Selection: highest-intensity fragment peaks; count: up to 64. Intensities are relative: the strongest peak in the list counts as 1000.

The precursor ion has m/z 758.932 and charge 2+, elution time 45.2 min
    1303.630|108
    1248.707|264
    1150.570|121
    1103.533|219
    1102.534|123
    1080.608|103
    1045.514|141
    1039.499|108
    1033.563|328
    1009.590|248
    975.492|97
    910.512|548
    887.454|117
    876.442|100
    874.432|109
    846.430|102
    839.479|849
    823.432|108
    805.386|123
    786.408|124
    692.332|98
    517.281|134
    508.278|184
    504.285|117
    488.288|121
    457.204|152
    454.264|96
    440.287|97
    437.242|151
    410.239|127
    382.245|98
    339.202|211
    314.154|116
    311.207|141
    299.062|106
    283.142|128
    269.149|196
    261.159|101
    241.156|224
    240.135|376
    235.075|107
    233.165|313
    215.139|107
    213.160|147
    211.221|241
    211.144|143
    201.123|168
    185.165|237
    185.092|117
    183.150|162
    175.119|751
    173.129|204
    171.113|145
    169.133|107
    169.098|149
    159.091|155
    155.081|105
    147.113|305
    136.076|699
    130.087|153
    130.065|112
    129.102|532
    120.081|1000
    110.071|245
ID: (+26.02)-ELPAAVAPAGPASLAR
Reliability: 40%
Alternatives: none of these (confidence 60%)
Explained peaks:
y1 175.119
internal-PAA 240.135
a2 241.156
b2 269.149
internal-PAAV 339.202
internal-PAAVA 410.239
b4 437.242
b5 508.278
y9 839.479
y10 910.512
y11 1009.590
y12 1080.608
y14 1248.707

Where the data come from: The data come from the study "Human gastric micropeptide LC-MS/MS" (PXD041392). The sample was obtained from Homo sapiens. The sample: extract: 3-10 kDa ultrafiltration fraction. Protease used: trypsin. Instrument = Orbitrap Fusion Lumos; fragmentation = HCD.